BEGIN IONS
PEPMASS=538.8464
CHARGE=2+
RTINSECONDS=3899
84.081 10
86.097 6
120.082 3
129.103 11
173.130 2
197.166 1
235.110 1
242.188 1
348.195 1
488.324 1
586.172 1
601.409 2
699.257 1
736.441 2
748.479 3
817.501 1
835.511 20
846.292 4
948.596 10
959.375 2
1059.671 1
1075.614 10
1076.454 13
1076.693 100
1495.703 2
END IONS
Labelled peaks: 488.324 (y4); 601.409 (y5 +I); 748.479 (y6 +F); 835.511 (y7 +S); 948.596 (y8 +L); 242.188 (b2 +KL); 817.501 (y7-H2O); 1076.693 (precursor); 348.195 (internal LSF); 84.081 (Imm-K-NH3); 86.097 (Imm-L/I); 120.082 (Imm-F)
Proposed peptide: KLSFIIRTV - 0.99
Chemical formula: C51H89N13O12 | Mass error: +2.7 ppm | Share of listed intensity explained: 76% | Bonds covered: 5 of 8 | Protein: Leucyl-cystinyl aminopeptidase (LNPEP, Q9UIQ6) | Protein positions: 923-931 | Organism: Homo sapiens | Observed mass: 1075.678 Da

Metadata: Source organism: Homo sapiens. Conditions of this sample: run type: fraction series; strain: SK-N-MC expressing HLA-A*02:01; material: cells; health: Ewing sarcoma; treatment: untreated; extract: HLA class I peptides (bb7.2 immunoprecipitation); fraction: 7. The spectra come from peptides that were not subjected to protease digestion. The spectra were recorded on Orbitrap Fusion.